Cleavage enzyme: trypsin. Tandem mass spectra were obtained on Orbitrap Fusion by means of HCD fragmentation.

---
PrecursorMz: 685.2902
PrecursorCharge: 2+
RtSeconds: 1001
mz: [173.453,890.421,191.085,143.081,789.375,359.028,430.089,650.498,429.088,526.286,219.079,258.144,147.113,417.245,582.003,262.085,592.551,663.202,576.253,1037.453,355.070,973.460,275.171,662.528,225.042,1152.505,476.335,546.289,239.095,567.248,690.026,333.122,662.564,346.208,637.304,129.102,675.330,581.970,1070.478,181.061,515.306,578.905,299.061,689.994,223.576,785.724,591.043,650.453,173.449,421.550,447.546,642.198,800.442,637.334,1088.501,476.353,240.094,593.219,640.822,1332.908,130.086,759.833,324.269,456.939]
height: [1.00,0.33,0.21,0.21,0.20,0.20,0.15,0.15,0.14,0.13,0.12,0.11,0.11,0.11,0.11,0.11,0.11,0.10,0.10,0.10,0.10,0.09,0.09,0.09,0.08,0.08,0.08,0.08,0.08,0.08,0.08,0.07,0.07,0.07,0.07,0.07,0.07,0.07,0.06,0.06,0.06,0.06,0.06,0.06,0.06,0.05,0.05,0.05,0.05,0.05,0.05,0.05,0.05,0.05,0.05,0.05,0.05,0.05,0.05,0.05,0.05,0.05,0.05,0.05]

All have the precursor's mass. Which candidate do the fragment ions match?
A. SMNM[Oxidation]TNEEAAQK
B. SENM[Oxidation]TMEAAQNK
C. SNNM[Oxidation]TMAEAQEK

A, peptide SMNM[Oxidation]TNEEAAQK.

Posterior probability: 0.99
Peak assignments: 890.42 -> y_8+, 191.09 -> a_2+, 789.38 -> y_7+, 219.08 -> b_2+, 258.14 -> y_2-NH3+, 147.11 -> y_1+, 417.25 -> y_4+, 576.25 -> y_10++, 1037.45 -> y_9+, 973.46 -> y_9-CH4SO+, 275.17 -> y_2+, 546.29 -> y_5+, 567.25 -> y_10-H2O++, 333.12 -> b_3+, 346.21 -> y_3+, 129.10 -> y_1-H2O+, 675.33 -> y_6+, 130.09 -> y_1-NH3+